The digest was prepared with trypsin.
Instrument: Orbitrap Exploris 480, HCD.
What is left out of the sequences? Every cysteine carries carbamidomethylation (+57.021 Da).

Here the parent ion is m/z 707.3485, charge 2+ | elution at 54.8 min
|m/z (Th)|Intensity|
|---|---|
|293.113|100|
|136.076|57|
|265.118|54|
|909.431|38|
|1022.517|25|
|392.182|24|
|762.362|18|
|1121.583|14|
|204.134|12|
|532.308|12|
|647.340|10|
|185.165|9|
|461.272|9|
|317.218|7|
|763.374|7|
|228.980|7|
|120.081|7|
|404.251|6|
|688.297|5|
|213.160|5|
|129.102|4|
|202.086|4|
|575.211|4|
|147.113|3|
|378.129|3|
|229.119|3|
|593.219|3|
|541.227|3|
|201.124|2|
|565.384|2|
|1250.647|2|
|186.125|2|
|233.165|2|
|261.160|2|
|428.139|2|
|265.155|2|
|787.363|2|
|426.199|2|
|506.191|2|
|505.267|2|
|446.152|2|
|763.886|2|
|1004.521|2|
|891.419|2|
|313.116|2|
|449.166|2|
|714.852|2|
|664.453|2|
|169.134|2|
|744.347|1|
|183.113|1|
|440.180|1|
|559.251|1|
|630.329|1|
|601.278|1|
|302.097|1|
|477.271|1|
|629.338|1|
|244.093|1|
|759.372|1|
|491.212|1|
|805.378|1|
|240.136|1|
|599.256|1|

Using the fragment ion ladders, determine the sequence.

With m/z 707.3485 and charge 2+, the precursor has a neutral mass of 1412.682 Da.

y ions: C-terminus first, starting mass water plus a proton (19.018):
y1 147.113: +128.095 = K
y2 204.134: +57.021 = G
y3 317.218: +113.084 = L/I
y4 404.251: +87.033 = S
y5 461.272: +57.021 = G
y6 532.308: +71.036 = A
y7 647.340: +115.032 = D
y8 762.362: +115.022 = D
y9 909.431: +147.069 = F
y10 1022.517: +113.086 = L/I
y11 1121.583: +99.066 = V
The last y ion falls 292.11 short of MH+, which corresponds to possibly E + Y (order not shown)

We read the b series from the N-terminus, starting from a proton (1.007):
b2 293.113: +292.106 = possibly E + Y (order not shown)
b3 392.182: +99.069 = V
b4 505.267: +113.085 = L/I

These steps get as far as <gap 292.106>VLFDDAGSLGK, leaving the gaps open. Each L may be isoleucine.

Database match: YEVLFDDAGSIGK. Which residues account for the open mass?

YE weighs 292.106, for the gap of 292.106.
Calculated mass 1412.682 Da; observed 1412.682 Da.

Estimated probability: 99%
What each peak is:
- 147.113: y1
- 204.134: y2
- 317.218: y3
- 404.251: y4
- 461.272: y5
- 532.308: y6
- 647.340: y7
- 762.362: y8
- 909.431: y9
- 1022.517: y10
- 1121.583: y11
- 293.113: b2
- 392.182: b3
- 505.267: b4
- 129.102: y1-H2O
- 186.125: y2-H2O
- 744.347: y8-H2O
- 891.419: y9-H2O
- 265.118: a2
- 477.271: a4
- 183.113: internal SI-H2O
- 185.165: internal VL-CO
- 201.124: internal SI
- 213.160: internal VL
- 229.119: internal EV
- 233.165: internal LF-CO
- 244.093: internal DAG
- 261.160: internal LF
- 302.097: internal DDA
- 378.129: internal FDD
- 449.166: internal FDDA
- 491.212: internal LFDD
- 120.081: Imm-F
- 136.076: Imm-Y